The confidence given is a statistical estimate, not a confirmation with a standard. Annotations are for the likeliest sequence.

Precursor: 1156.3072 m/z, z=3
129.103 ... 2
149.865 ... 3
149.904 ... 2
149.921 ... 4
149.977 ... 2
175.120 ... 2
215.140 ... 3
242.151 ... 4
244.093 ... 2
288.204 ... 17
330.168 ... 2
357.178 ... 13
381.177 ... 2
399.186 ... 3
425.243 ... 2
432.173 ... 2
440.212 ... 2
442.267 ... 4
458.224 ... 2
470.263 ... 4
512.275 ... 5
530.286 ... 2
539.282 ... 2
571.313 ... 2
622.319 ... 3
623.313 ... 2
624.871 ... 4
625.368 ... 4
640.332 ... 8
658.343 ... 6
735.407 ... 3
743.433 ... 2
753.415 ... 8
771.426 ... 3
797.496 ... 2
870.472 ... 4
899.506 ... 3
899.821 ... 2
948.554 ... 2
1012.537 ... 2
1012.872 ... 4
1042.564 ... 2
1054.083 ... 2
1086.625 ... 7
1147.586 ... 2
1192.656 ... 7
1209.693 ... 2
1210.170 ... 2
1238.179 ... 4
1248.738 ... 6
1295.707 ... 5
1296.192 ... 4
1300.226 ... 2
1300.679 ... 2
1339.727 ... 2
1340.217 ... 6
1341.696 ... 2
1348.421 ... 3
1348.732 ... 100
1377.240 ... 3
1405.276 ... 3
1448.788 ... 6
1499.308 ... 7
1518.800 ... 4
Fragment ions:
175.120: y1
288.204: y2
1086.625: y19++
1192.656: y21++
1348.732: y24++
1405.276: y25++
1448.788: y26++
1499.308: y27++
242.151: b2
357.178: b3
470.263: b4
571.313: b5
658.343: b6
771.426: b7
1295.707: y11-NH3
1339.727: y24-H2O++
1340.217: y24-NH3++
640.332: b6-H2O
753.415: b7-H2O
442.267: a4
743.433: a7
215.140: int(IT)
244.093: int(QD)
330.168: int(DIT)
458.224: int(QDIT)
Match: LQDITSIPNTPDYIVGVTNIRGEIMPIIDLR
ID confidence: 0.90
Theoretical neutral mass: 3465.8541 Da
Intensity explained: 68%
Cleavages seen: 10 of 30
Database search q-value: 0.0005
Protein match: Chemotaxis protein CheW (cheW, Q6LYR3)
Precursor neutral mass: 3465.900 Da

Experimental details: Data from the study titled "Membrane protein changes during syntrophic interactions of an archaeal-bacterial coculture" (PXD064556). The study's record names Nitratidesulfovibrio vulgaris str. Hildenborough and Methanococcus maripaludis S2. Recorded for this sample: treatment: monoculture; material: whole cells; medium: CCMA medium, anaerobic, 37 °C; time: stationary phase. Protease for the digest: trypsin. Run on Orbitrap Exploris 480, fragmented with HCD.